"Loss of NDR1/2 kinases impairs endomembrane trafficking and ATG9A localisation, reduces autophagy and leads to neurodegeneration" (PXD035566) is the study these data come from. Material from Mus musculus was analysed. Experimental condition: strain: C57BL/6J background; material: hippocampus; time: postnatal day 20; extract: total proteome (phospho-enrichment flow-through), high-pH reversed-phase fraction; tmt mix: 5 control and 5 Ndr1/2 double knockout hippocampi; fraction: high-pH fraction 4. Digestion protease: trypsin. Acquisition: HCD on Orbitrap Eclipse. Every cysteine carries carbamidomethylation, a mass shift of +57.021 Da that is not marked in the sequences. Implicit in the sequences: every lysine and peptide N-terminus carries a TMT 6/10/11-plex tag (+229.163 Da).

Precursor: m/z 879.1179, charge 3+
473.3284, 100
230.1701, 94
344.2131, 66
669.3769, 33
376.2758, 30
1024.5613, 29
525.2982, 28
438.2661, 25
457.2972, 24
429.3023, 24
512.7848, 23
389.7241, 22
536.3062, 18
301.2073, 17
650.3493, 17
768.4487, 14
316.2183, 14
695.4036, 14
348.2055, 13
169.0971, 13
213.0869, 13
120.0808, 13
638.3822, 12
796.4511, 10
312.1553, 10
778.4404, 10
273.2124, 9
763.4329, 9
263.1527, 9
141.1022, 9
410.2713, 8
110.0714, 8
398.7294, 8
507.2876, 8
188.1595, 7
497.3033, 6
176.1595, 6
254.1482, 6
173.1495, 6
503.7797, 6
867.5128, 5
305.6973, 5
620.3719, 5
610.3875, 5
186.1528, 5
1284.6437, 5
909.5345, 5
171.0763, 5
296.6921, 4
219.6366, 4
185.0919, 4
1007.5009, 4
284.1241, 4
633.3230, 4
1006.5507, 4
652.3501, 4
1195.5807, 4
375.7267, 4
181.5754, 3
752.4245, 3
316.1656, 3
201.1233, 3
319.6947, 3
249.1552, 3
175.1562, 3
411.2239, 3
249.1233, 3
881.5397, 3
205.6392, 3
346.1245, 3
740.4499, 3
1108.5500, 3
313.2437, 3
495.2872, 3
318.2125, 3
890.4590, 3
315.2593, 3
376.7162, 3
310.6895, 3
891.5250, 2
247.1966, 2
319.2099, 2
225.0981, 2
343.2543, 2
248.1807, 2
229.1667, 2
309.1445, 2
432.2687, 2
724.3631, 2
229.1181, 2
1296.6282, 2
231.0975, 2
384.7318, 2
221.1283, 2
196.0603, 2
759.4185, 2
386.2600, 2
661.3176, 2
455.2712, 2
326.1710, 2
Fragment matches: y(1) +K (376.28), y(2) +C (536.31), y(3) +N (650.35), y(4) +L (763.43), y(6) +ED (1007.50), y(7) +T (1108.55), y(8) +S (1195.58), y(9) +T (1296.63), b(1) +A (301.21), b(2) +H (438.27), b(2)(2+) (219.64), b(3) +S (525.30), b(3)(2+) (263.15), b(4) +L (638.38), b(4)(2+) (319.69), b(5) +G (695.40), b(5)(2+) (348.21), b(6) +T (796.45), b(6)(2+) (398.73), b(7) +L (909.53), b(7)(2+) (455.27), b(8) +D (1024.56), b(8)(2+) (512.78), y(3)-NH3 (633.32), b(3)-H2O (507.29), b(3)-H2O(2+) (254.15), b(4)-H2O (620.37), b(4)-H2O(2+) (310.69), b(6)-H2O (778.44), b(6)-H2O(2+) (389.72), b(7)-H2O (891.53), b(8)-H2O (1006.55), b(8)-H2O(2+) (503.78), a(1) (273.21), a(2) (410.27), a(3) (497.30), a(4) (610.39), a(7) (881.54), internal PA-CO (141.10), internal PA (169.10), internal DP-CO (185.09), internal SL (201.12), internal DP (213.09), internal FT-CO (221.13), internal HS (225.10), internal LD (229.12), internal TE (231.10), internal FT (249.12), internal DPA (284.12), internal PAF (316.17), internal LDP (326.17), internal TED (346.12), Imm-H (110.07), Imm-F (120.08), intact tag (230.17)
Possible peptides:
1. AHSLGTLDPAFTSTEDLNCK 99%
Modifications: only the fixed ones | Elemental formula: C108[13C]8H185N27[15N]2O38S | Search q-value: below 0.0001 | Protein match: Signal-induced proliferation-associated 1-like protein 3 (Sipa1l3, G3X9J0) | Protein's organism: Mus musculus | Observed mass: 2634.332 Da | Order taken from the database: P9-F11, E15-D16